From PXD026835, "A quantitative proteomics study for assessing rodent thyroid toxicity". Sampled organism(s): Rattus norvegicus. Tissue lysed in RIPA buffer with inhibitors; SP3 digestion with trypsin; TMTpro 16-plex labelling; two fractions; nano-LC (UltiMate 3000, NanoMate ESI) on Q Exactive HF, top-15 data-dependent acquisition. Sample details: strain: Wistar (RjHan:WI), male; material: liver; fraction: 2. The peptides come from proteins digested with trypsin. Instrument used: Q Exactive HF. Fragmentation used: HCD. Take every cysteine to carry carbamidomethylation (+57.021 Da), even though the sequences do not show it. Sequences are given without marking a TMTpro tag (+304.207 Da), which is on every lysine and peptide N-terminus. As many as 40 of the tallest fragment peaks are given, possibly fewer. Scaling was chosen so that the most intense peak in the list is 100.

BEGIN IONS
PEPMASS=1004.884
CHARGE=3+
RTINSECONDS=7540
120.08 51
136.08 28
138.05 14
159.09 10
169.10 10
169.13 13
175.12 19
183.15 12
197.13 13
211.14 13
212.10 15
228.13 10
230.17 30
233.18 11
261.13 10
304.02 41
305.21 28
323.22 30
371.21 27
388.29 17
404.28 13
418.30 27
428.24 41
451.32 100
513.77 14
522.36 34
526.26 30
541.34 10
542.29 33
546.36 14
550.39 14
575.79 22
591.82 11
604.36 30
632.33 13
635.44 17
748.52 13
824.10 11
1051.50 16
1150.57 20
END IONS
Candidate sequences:
#1 QLM(ox)DNEVLM(ox)AFTSYATIILAK - 0.90
Mods: oxidation on M3 and oxidation on M9; Molecular formula: C123[13C]14H224N26[15N]4O40S2; Calculated mass: 3011.6209 Da; Explained intensity: 36%; Source protein: Microsomal glutathione S-transferase 1 (Mgst1, P08011); Organism: Rattus norvegicus; Neutral mass: 3011.630 Da; Order taken from the database: Q1-L2, M3-E6, L8-I17
Peak annotations:
  120.08 imm F
  136.08 imm Y
  305.21 whole tag
  451.32 y1
  522.36 y2
  546.36 b2
  635.44 y3
  748.52 y4
  1051.50 b6
  1150.57 b7